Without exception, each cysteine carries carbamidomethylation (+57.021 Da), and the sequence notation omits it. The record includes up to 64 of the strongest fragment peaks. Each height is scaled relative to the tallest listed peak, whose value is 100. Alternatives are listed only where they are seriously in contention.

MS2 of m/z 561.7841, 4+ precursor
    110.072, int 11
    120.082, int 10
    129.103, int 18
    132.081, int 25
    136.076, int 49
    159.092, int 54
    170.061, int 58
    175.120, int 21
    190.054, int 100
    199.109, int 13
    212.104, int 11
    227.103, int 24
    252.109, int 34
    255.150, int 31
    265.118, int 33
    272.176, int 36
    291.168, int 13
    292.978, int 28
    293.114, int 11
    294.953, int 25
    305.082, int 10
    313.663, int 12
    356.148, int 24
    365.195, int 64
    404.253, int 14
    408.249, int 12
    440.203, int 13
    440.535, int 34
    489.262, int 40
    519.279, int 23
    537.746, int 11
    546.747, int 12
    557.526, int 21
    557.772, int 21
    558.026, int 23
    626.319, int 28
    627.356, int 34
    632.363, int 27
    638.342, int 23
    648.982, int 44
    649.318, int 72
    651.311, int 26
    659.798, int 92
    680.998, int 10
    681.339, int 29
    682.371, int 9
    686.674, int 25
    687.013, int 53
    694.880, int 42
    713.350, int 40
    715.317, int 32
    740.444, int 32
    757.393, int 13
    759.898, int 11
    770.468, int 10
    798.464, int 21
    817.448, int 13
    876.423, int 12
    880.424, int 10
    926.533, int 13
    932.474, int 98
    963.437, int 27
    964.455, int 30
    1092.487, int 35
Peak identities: 175.120: y_1 +R, 489.262: y_3 +WQ, 626.319: y_4 +H, 313.663: y_4++, 713.350: y_5 +S, 876.423: y_6 +Y, 963.437: y_7 +S, 1092.487: y_8 +E, 546.747: y_8++, 659.798: y_10++ +PE, 440.203: y_10+++, 648.982: y_16+++, 686.674: y_17+++ +L, 798.464: b_7, 926.533: b_8 +Q, 537.746: y_8-H2O++, 715.317: y_11-NH3++, 964.455: y_16-NH3++, 682.371: b_6-NH3, 757.393: b_13-H2O++, 272.176: a_2, 770.468: a_7, 557.526: precursor-NH3++++, 356.148: int PEE, 110.072: immonium H, 136.076: immonium Y, 159.092: immonium W, 557.772: precursor-NH3++++ isotope, 558.026: precursor-NH3++++ 2nd isotope, 649.318: y_16+++ isotope, 687.013: y_17+++ isotope
Candidates, best first:
1. WLGRVSVQPEESYSHWQR	high, 99%
Chemical formula: C101H146N30O29
Precursor error: +8.9 ppm
From protein: Sulfite oxidase, mitochondrial (SUOX, P51687)
Position in protein: 380-397
Species: Homo sapiens
Neutral mass: 2243.107 Da
Order not fixed by the main ion series: G3-V7, P9-E10, W16-Q17

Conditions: Taxonomy: Homo sapiens. Digestion protease: trypsin. Fragmentation by HCD.